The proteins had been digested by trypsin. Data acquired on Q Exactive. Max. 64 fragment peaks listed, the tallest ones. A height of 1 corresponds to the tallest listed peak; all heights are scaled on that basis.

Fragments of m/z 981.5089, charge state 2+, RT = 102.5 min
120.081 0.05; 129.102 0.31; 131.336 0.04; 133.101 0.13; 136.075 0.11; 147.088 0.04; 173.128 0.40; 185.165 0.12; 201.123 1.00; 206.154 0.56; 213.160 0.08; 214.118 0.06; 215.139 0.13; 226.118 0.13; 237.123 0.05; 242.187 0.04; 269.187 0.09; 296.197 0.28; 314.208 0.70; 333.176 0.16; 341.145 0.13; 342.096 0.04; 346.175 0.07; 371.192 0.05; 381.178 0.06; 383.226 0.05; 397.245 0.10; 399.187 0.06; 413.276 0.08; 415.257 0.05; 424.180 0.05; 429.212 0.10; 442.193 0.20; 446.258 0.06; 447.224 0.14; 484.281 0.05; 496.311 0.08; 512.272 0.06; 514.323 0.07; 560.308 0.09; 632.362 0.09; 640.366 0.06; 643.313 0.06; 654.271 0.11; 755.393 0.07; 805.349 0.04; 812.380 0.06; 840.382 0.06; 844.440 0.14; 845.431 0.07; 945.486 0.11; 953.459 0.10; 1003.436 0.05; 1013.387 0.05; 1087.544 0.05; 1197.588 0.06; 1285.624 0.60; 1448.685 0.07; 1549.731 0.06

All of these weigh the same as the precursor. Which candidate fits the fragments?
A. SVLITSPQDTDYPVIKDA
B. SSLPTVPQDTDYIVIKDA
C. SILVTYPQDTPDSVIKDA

Option: C; peptide: SILVTYPQDTPDSVIKDA. Matching b and y ions: 6 for A, 2 for B and 13 for C.

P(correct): 0.99
Ions assigned: immonium Y 136.075 | a(2) 173.128 | internal LV-CO 185.165 | b(2) 201.123 | internal LV 213.160 | internal PQ 226.118 | internal IK 242.187 | b(3)-H2O 296.197 | b(3) 314.208 | y(3) 333.176 | internal PQD 341.145 | internal PDSV 399.187 | b(4) 413.276 | internal PQDT 442.193 | y(4) 446.258 | b(5)-H2O 496.311 | internal PDSVI 512.272 | b(5) 514.323 | y(6) 632.362 | internal PDSVIK 640.366 | y(12)(2+) 643.313 | internal PQDTPD 654.271 | y(8) 844.440 | y(9) 945.486 | y(12) 1285.624 | y(13) 1448.685 | y(14) 1549.731